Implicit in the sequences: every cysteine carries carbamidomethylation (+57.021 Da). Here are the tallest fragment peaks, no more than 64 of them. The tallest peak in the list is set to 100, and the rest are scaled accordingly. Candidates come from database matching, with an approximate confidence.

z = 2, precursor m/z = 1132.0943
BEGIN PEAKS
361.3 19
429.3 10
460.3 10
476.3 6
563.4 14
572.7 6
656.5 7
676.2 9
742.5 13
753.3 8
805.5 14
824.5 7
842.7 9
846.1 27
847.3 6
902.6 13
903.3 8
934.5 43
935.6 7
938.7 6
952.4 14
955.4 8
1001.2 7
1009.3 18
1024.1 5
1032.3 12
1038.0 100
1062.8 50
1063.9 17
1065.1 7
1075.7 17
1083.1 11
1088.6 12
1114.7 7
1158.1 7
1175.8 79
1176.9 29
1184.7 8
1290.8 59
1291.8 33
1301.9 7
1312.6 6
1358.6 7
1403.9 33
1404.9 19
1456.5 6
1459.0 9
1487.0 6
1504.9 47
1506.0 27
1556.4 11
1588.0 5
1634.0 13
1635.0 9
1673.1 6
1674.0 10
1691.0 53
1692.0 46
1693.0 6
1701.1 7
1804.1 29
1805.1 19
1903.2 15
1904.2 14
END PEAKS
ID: VFNVLGETIDLKEEISDSVR [99%]
Modified residues: none
Calculated monoisotopic mass: 2262.1743 Da
Explained intensity: 76%
Protein's organism: Staphylococcus aureus
Residues whose order the peaks leave open: V1-F2, D17-R20
Fragment annotation: [(361.3, "b(3) or y(3)"), (460.3, "b(4)"), (476.3, "y(4)"), (563.4, "y(5)"), (742.5, "b(7)-17"), (753.3, "y(13)^2"), (805.5, "y(7)"), (842.7, "b(8)-18 or b(15)-17^2"), (846.1, "y(15)^2"), (902.6, "y(16)^2"), (934.5, "y(8)"), (935.6, "y(8) M+1"), (952.4, "y(17)^2 or b(17)^2"), (1009.3, "y(18)^2"), (1062.8, "y(9)"), (1063.9, "y(9) M+1"), (1088.6, "b(10)"), (1175.8, "y(10)"), (1176.9, "y(10) M+1"), (1184.7, "b(11)-17"), (1290.8, "y(11)"), (1291.8, "y(11) M+1"), (1301.9, "a(12)"), (1403.9, "y(12)"), (1404.9, "y(12) M+1"), (1459.0, "b(13)"), (1487.0, "y(13)-18"), (1504.9, "y(13)"), (1506.0, "y(13) M+1"), (1588.0, "b(14)"), (1634.0, "y(14)"), (1635.0, "y(14) M+1"), (1674.0, "y(15)-17"), (1691.0, "y(15)"), (1692.0, "y(15) M+1"), (1701.1, "b(15)"), (1804.1, "y(16)"), (1805.1, "y(16) M+1"), (1903.2, "y(17)"), (1904.2, "y(17) M+1")]

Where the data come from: Taxonomy: Staphylococcus aureus subsp. aureus str. Newman. The sample: strain: Newman; material: cells; medium: chemically defined medium without methionine; treatment: methionine addition after methionine deprivation; dose: 10 mM methionine. Digested with trypsin. MS2 resolution: low (0.5 m/z tolerance).